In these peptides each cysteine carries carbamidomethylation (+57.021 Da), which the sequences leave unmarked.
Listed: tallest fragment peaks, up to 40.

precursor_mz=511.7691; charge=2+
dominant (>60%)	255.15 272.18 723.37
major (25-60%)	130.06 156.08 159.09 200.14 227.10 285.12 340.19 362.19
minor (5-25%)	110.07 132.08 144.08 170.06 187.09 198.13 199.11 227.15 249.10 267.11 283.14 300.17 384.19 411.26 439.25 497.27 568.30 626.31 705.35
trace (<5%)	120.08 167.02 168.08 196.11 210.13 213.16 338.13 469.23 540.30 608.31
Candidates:
#1 WLPELVEH (0.99)
Mods: none | Chemical formula: C49H71N11O13 | Monoisotopic mass: 1021.5233 Da | Share of listed intensity explained: 68% | Bond coverage: 6 of 7 | From protein: Methylmalonate-semialdehyde/malonate-semialdehyde dehydrogenase [acylating], mitochondrial (ALDH6A1, Q02252) | Location: 332-339 | Taxon: Homo sapiens | Precursor neutral mass: 1021.524 Da
Fragment matches: 156.08 [y1] | 285.12 [y2] | 384.19 [y3] | 497.27 [y4] | 626.31 [y5] | 723.37 [y6] | 362.19 [y6++] | 300.17 [b2] | 267.11 [y2-H2O] | 608.31 [y5-H2O] | 705.35 [y6-H2O] | 272.18 [a2] | 199.11 [int(PE-CO)] | 213.16 [int(LV)] | 227.10 [int(PE)] | 340.19 [int(LPE)] | 439.25 [int(PELV)] | 568.30 [int(PELVE)] | 110.07 [H immonium] | 159.09 [W immonium]

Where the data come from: Organism(s): Homo sapiens. Sample details: method: Q Exactive, LC-MS/MS. Fragmentation was done with HCD.